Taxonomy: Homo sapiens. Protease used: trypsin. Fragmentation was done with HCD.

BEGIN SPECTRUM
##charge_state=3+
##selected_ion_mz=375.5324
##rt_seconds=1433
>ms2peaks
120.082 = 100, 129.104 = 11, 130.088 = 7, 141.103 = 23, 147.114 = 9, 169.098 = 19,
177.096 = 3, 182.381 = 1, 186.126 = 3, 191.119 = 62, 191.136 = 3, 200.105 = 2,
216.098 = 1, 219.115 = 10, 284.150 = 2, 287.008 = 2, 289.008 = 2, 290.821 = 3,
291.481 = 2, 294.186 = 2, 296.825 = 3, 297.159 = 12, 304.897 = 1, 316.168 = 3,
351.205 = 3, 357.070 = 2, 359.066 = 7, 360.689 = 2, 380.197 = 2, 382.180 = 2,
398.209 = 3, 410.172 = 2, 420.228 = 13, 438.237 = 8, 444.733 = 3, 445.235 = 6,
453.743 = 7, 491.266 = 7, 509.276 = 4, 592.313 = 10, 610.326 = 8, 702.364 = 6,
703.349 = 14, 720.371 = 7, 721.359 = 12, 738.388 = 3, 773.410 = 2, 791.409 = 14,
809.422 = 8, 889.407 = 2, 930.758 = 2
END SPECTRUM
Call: AFPAQTASGFK
Confidence: 99%
Could also be: none found
Mods: none; Chemical formula: C52H77N13O15; Theoretical neutral mass: 1123.5662 Da; Matched intensity: 83%; Stretches of unproven order: A1-F2
Ions assigned: 120.082 -> immonium F, 129.104 -> y1-H2O, 130.088 -> y1-NH3, 141.103 -> internal PA-CO, 147.114 -> y1, 169.098 -> internal PA, 191.119 -> a2, 200.105 -> internal AQ, 216.098 -> internal ASG, 219.115 -> b2, 294.186 -> y2, 297.159 -> internal PAQ, 316.168 -> b3, 351.205 -> y3, 360.689 -> y7-H2O++, 398.209 -> internal PAQT, 420.228 -> y4-H2O, 438.237 -> y4, 444.733 -> y9-H2O++, 453.743 -> y9++, 491.266 -> y5-H2O, 509.276 -> y5, 592.313 -> y6-H2O, 610.326 -> y6, 720.371 -> y7-H2O, 721.359 -> y7-NH3, 738.388 -> y7, 791.409 -> y8-H2O, 809.422 -> y8